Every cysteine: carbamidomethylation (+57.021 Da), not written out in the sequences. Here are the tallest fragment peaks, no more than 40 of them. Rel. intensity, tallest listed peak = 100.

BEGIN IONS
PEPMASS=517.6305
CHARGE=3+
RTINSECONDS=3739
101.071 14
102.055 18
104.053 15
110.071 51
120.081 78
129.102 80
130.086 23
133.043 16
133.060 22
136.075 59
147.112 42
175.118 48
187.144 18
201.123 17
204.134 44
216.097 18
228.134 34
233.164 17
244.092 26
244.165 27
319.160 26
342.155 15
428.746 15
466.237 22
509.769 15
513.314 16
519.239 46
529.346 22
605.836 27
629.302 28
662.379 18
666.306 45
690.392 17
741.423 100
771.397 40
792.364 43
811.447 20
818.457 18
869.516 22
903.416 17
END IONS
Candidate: GAVIFGHKPDAIVAR (prob. 90%)
Molecular formula: C71H115N21O18; Precursor mass error: -2.1 ppm; Backbone bonds with an ion: 6 of 14; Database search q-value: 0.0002; Order taken from the database: G1-V3, F5-H7, P9-D10, A11-A14
Matched peaks:
175.118: y1
529.346: y5
741.423: y7
869.516: y8
605.836: y11^2+
662.379: y12^2+
228.134: b3
101.071: a2
342.155: int. FGH
110.071: Imm-H
120.081: Imm-F

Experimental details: The sample is from Dreissena rostriformis bugensis. Protease: trypsin. The instrument in this experiment was Q Exactive HF-X.